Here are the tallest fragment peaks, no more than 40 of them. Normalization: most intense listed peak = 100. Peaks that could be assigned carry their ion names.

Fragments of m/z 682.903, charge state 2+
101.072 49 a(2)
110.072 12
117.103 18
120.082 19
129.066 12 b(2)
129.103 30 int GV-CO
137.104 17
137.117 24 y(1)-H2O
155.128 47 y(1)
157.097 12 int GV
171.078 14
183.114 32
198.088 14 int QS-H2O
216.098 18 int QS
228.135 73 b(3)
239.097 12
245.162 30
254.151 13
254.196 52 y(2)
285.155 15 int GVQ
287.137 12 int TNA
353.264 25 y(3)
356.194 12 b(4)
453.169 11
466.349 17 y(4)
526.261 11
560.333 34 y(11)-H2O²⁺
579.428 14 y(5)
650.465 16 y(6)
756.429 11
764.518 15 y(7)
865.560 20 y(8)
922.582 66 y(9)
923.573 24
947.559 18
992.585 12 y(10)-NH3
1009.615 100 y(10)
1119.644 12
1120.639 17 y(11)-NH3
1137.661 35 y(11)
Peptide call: AGVQSGTNALLVVK[Label:13C(6)15N(2)], probability 99%
Formula: C53[13C]6H105N15[15N]2O19; Intensity explained: 74%; Protein: RNA polymerase II-associated factor 1 homolog (PAF1, Q8N7H5); Position in protein: 339-352; Species: Homo sapiens; Neutral mass: 1363.791 Da; Residues whose order the peaks leave open: A1-G2

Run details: The sample is from Homo sapiens. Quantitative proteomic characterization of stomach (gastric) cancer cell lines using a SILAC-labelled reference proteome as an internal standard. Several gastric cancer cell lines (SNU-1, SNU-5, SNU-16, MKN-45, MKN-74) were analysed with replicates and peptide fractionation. The sample: strain: SNU-1; material: cells; health: stomach cancer; fraction: fraction 7. Proteolysis: trypsin. The instrument was Q Exactive, and the fragmentation method was HCD.